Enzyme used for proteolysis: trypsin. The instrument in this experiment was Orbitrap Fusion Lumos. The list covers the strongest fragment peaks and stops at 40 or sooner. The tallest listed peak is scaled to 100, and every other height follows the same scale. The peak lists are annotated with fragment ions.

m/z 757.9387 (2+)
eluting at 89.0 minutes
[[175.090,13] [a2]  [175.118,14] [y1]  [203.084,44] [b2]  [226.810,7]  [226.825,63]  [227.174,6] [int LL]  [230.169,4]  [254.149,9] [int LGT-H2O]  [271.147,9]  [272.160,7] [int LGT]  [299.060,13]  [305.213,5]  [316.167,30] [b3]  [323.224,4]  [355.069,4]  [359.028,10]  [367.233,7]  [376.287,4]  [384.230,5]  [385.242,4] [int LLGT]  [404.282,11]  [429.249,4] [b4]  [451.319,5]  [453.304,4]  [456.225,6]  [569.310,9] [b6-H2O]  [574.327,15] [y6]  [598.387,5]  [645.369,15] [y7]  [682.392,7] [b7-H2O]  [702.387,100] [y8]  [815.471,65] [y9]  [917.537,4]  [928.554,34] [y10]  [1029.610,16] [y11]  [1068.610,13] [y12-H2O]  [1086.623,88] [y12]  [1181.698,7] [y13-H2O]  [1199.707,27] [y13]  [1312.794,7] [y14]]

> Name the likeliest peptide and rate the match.
AMLLGTLLGAGSALAR
Confidence: 99%
Close rivals: none

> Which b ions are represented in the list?
b2, b3 and b4.

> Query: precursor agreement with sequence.
With a calculated m/z of 757.9398, the error comes to -1.4 ppm.

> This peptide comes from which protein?
Large ribosomal subunit protein uL10 (rplJ, Q6MJ05), residues 144 to 159.